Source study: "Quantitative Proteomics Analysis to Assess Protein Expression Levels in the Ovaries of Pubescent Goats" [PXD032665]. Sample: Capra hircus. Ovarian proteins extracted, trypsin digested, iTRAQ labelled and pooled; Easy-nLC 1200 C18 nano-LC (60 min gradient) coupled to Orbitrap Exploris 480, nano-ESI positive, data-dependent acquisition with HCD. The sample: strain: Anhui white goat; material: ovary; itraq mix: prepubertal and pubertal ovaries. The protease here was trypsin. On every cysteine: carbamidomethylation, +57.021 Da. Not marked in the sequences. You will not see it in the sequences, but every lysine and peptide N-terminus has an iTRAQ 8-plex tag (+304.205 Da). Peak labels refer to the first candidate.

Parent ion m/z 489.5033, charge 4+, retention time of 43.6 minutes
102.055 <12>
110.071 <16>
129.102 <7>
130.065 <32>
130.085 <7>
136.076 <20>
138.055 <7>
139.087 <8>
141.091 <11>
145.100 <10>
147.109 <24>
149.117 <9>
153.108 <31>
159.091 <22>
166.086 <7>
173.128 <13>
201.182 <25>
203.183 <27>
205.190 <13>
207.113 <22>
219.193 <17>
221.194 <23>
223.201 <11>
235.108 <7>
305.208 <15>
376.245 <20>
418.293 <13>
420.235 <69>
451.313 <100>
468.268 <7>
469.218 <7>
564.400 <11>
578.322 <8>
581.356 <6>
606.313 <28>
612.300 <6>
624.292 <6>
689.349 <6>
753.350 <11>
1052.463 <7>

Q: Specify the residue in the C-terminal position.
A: K, lysine.

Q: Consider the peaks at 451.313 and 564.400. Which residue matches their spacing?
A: Measured gap 113.087 versus residue mass 113.084: a match to leucine or isoleucine (L/I).

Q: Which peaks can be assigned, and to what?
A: y1 (451.313), b1 (420.235), b2 (606.313), imm(W) (159.091), tag ion (305.208), imm(E) (102.055), y2 (564.400), b3 (753.350), a2 (578.322), b6-H2O (1052.463), b3-CH4SO (689.349)

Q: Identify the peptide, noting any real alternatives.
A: DWM[Oxidation]TESFSSLK (0.99)